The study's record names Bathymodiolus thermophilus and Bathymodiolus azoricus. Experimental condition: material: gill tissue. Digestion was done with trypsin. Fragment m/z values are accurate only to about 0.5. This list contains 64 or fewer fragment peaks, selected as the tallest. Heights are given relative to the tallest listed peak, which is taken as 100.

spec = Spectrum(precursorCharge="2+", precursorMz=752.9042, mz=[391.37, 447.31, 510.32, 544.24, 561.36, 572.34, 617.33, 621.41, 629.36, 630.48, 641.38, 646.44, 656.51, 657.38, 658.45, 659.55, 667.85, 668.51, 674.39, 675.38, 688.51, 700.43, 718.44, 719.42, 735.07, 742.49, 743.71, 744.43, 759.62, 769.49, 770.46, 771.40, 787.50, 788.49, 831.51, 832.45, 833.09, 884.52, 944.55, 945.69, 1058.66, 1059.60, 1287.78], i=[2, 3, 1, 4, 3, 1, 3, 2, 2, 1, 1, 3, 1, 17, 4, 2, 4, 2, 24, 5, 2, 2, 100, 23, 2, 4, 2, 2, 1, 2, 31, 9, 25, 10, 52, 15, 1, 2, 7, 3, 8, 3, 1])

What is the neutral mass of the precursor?
The calculation (m/z − 1.00728) × 2 returns 1503.794 Da.

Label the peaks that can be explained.
y(8) 718.44; y(9) +I 831.51; y(10) +I 944.55; y(13)^2+ +FEN 667.85; b(5) 561.36; b(6) +I 674.39; b(7) +I 787.50; b(8) +P 884.52; y(8)-H2O 700.43; b(5)-NH3 544.24; b(6)-NH3 657.38; b(7)-H2O 769.49; b(7)-NH3 770.46; a(6) 646.44; b(6)-NH3 M+1 658.45; b(6) M+1 675.38; y(8) M+1 719.42; b(7)-NH3 M+1 771.40; b(7) M+1 788.49; y(9) M+1 832.45; y(10) M+1 945.69

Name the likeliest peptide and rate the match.
AVFENIIPSSTGAAK
How sure: firm, 99%